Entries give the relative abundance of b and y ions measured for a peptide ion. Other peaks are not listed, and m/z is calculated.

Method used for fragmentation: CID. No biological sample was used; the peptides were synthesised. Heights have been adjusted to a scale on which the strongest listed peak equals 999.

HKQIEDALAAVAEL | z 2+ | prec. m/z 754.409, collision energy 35
261.145 Th, 20 (y2)
332.182 Th, 40 (y3)
394.220 Th, 10 (b3)
431.250 Th, 40 (y4)
468.251 Th, 20 (b8(2+))
502.287 Th, 40 (y5)
503.769 Th, 50 (b9(2+))
507.304 Th, 40 (b4)
539.288 Th, 340 (b10(2+))
573.324 Th, 50 (y6)
588.822 Th, 480 (b11(2+))
624.341 Th, 420 (b12(2+))
636.346 Th, 60 (b5)
686.408 Th, 30 (y7)
688.862 Th, 999 (b13(2+))
822.410 Th, 70 (b7)
935.495 Th, 170 (b8)
1001.515 Th, 20 (y10)
1006.532 Th, 210 (b9)
1077.569 Th, 250 (b10)
1176.637 Th, 220 (b11)
1242.658 Th, 10 (y12)
1247.674 Th, 90 (b12)

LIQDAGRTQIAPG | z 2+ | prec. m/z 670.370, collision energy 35
244.129 Th, 90 (y3)
355.234 Th, 10 (b3)
470.261 Th, 30 (b4)
485.272 Th, 50 (y5)
492.267 Th, 30 (b9(2+))
541.298 Th, 40 (b5)
548.809 Th, 150 (b10(2+))
557.286 Th, 60 (y11(2+))
584.328 Th, 679 (b11(2+))
586.320 Th, 20 (y6)
598.320 Th, 60 (b6)
613.828 Th, 10 (y12(2+))
632.854 Th, 130 (b12(2+))
754.421 Th, 30 (b7)
799.442 Th, 40 (y8)
855.468 Th, 20 (b8)
870.479 Th, 20 (y9)
983.527 Th, 40 (b9)
985.506 Th, 20 (y10)
1096.611 Th, 300 (b10)
1167.648 Th, 999 (b11)

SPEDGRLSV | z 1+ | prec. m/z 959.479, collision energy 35
429.162 Th, 20 (b4)
474.303 Th, 10 (y4)
531.325 Th, 999 (y5)
642.284 Th, 140 (b6)
646.352 Th, 290 (y6)
755.368 Th, 40 (b7)
775.394 Th, 140 (y7)
842.400 Th, 70 (b8)
872.447 Th, 30 (y8)

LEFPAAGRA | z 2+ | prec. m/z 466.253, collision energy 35
187.611 Th, 80 (y4(2+))
243.134 Th, 500 (b2)
271.656 Th, 40 (y6(2+))
303.178 Th, 60 (y3)
345.190 Th, 719 (y7(2+))
374.215 Th, 20 (y4)
390.202 Th, 430 (b3)
409.711 Th, 40 (y8(2+))
421.730 Th, 999 (b8(2+))
445.252 Th, 120 (y5)
487.255 Th, 30 (b4)
542.305 Th, 749 (y6)
558.292 Th, 20 (b5)
629.329 Th, 60 (b6)
686.351 Th, 20 (b7)
689.373 Th, 509 (y7)
818.416 Th, 30 (y8)
842.452 Th, 50 (b8)